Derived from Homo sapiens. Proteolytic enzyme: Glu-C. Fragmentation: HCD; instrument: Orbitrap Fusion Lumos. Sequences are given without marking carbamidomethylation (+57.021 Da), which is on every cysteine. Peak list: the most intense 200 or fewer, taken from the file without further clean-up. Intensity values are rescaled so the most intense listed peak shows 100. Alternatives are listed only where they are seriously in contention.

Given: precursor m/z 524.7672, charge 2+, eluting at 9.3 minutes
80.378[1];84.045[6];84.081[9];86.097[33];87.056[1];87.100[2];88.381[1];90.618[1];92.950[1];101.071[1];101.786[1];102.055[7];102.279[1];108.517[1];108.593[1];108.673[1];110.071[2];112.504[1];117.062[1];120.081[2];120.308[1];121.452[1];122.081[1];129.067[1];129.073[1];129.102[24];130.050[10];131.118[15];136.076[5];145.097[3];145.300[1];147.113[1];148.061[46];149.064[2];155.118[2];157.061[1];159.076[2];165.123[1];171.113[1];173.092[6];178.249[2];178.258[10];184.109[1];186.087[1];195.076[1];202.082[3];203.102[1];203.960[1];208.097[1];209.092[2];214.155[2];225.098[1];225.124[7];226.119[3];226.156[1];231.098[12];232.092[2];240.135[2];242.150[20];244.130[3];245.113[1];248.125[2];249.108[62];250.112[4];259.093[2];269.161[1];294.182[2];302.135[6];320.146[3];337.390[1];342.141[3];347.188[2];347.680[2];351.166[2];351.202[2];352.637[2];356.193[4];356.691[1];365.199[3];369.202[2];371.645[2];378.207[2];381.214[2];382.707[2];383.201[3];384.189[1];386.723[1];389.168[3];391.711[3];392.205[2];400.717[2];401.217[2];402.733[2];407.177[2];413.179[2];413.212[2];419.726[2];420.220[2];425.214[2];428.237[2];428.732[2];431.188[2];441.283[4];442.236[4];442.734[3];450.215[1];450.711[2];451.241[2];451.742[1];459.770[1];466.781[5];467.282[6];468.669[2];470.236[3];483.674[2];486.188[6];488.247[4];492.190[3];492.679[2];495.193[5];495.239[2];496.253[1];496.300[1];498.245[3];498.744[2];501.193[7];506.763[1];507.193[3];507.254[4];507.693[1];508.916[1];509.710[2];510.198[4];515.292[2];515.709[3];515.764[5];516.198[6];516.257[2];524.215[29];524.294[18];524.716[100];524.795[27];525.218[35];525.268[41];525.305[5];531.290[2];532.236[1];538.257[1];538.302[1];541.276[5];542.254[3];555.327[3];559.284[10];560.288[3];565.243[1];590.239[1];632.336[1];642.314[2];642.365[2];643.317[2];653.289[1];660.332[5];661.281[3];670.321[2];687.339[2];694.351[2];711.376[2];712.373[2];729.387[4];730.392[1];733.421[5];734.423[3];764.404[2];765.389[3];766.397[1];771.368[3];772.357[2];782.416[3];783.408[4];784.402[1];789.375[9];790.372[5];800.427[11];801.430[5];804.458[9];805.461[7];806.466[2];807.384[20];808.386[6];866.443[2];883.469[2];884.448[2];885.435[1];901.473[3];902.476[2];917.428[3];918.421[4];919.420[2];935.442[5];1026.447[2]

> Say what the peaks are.
148.061 [y1 +E] | 249.108 [y2 +T] | 320.146 [y3 +A] | 407.177 [y4 +S] | 807.384 [y8] | 935.442 [y9 +Q] | 242.150 [b2 +LQ] | 441.283 [b4 +KA] | 555.327 [b5 +N] | 729.387 [b7 +SS] | 365.199 [b7++] | 800.427 [b8 +A] | 400.717 [b8++] | 901.473 [b9 +T] | 451.241 [b9++] | 130.050 [y1-H2O] | 231.098 [y2-H2O] | 302.135 [y3-H2O] | 389.168 [y4-H2O] | 590.239 [y6-H2O] | 661.281 [y7-H2O] | 789.375 [y8-H2O] | 917.428 [y9-H2O] | 918.421 [y9-NH3] | 225.124 [b2-NH3] | 538.302 [b5-NH3] | 269.161 [b5-H2O++] | 711.376 [b7-H2O] | 356.193 [b7-H2O++] | 782.416 [b8-H2O] | 783.408 [b8-NH3] | 391.711 [b8-H2O++] | 392.205 [b8-NH3++] | 883.469 [b9-H2O] | 884.448 [b9-NH3] | 442.236 [b9-H2O++] | 214.155 [a2] | 515.764 [p-H2O++] | 516.257 [p-NH3++] | 145.097 [int AT-CO] | 159.076 [int SA] | 173.092 [int AT] | 186.087 [int AN] | 202.082 [int NS] | 401.217 [int KANS] | 84.045 [immonium E-H2O] | 84.081 [immonium K-NH3] | 86.097 [immonium L/I] | 87.056 [immonium N] | 101.071 [immonium Q] | 102.055 [immonium E] | 87.100 [immonium L/I 13C] | 149.064 [y1 13C] | 250.112 [y2 13C] | 442.734 [b9-H2O++ 13C] | 451.742 [b9++ 13C] | 730.392 [b7 13C] | 790.372 [y8-H2O 13C] | 801.430 [b8 13C] | 808.386 [y8 13C] | 902.476 [b9 13C] | 919.420 [y9-NH3 13C]

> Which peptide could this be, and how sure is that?
1. LQKANSSATE, 99%

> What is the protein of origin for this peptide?
Desmoplakin (DSP, P15924), residues 1514 to 1523.

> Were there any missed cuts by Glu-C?
Missed cleavages: none.

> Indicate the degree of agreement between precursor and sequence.
The computed m/z is 524.7671; the error is therefore +0.2 ppm.

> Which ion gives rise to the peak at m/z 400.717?
The signal at m/z 400.717 is annotated b8++: the first 8 residues (LQKANSSA), charge 2+.